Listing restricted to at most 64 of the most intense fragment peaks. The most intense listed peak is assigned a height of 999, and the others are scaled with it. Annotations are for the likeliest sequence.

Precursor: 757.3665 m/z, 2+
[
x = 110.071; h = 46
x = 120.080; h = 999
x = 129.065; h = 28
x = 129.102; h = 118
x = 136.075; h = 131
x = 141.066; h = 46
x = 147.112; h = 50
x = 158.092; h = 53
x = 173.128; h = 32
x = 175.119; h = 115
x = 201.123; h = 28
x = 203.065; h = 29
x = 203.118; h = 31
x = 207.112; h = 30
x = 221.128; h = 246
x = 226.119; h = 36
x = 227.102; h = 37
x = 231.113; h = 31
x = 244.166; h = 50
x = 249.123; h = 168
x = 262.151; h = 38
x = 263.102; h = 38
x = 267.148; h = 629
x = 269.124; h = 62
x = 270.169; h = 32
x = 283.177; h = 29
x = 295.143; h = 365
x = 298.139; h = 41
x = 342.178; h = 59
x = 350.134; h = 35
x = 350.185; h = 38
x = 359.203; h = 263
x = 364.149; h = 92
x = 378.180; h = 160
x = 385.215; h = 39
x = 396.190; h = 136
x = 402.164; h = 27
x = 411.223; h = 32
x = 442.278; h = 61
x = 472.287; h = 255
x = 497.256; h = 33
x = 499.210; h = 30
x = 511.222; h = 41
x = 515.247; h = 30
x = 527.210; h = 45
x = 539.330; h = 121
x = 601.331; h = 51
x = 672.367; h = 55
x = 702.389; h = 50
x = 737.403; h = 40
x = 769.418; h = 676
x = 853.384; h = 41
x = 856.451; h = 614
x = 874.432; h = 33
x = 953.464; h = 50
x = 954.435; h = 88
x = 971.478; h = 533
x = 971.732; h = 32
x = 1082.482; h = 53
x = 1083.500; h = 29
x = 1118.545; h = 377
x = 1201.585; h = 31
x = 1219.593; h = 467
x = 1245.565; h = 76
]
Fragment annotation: 175.119 [y1 +R] | 262.151 [y2 +S] | 359.203 [y3 +P] | 472.287 [y4 +L] | 601.331 [y5 +E] | 672.367 [y6 +A] | 769.418 [y7 +P] | 385.215 [y7 2+] | 856.451 [y8 +S] | 971.478 [y9 +D] | 1118.545 [y10 +F] | 1219.593 [y11 +T] | 295.143 [b2 +FF] | 396.190 [b3 +T] | 158.092 [y1-NH3] | 342.178 [y3-NH3] | 953.464 [y9-H2O] | 1201.585 [y11-H2O] | 378.180 [b3-H2O] | 267.148 [a2] | 203.065 [int(DS)] | 221.128 [int(FT-CO)] | 231.113 [int(FT-H2O)] | 249.123 [int(FT)] | 263.102 [int(FD)] | 298.139 [int(PAE)] | 350.134 [int(FDS)] | 364.149 [int(TFD)] | 411.223 [int(PAEL)] | 120.080 [F immonium]
Top hit: FFTFDSPAELPSR, 0.99
Modified residues: none
Formula: C71H100N16O21
Monoisotopic mass: 1512.7249 Da
Matched intensity: 80%
Backbone bonds with an ion: 11 of 12
Organism: Homo sapiens

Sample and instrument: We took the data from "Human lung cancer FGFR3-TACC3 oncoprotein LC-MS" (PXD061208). Sample: Homo sapiens. Recorded for this sample: strain: A549; material: cell lysate immunoprecipitate; genotype: FGFR3 overexpression; extract: anti-FLAG immunoprecipitation. enzyme=trypsin. Which instrument and fragmentation? Orbitrap Exploris 480 and HCD.